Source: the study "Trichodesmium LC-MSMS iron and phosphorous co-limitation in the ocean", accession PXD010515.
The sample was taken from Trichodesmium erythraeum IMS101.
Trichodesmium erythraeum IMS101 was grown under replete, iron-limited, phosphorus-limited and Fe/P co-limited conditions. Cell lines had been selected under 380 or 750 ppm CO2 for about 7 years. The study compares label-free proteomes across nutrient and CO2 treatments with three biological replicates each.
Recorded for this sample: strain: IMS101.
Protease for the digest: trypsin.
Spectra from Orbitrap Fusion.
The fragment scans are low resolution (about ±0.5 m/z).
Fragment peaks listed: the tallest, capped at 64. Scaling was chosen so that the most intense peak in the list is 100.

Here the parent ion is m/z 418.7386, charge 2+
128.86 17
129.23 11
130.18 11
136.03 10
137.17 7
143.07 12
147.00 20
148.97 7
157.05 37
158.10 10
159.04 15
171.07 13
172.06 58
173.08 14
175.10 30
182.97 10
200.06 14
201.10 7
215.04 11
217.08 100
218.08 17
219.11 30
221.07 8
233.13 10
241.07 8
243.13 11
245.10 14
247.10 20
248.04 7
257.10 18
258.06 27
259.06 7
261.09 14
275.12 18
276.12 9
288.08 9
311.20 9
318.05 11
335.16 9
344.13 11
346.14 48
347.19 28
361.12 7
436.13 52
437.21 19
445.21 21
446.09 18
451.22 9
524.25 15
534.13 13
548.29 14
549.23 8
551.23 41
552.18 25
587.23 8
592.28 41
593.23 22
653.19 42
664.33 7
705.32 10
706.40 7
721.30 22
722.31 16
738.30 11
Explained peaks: 147.00 is y1, 275.12 is y2, 346.14 is y3, 445.21 is y4, 592.28 is y5, 705.32 is y6, 245.10 is b2, 257.10 is y2-H2O, 258.06 is y2-NH3, 217.08 is a2
Potential peptides:
1) MLFVAQK	almost certain, 99%
Modified residues: none
Share of listed intensity explained: 27%
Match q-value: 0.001
Protein: Phosphoribosylformylglycinamidine synthase subunit PurL (purL, Q111N1)
Residues the ladder does not order: none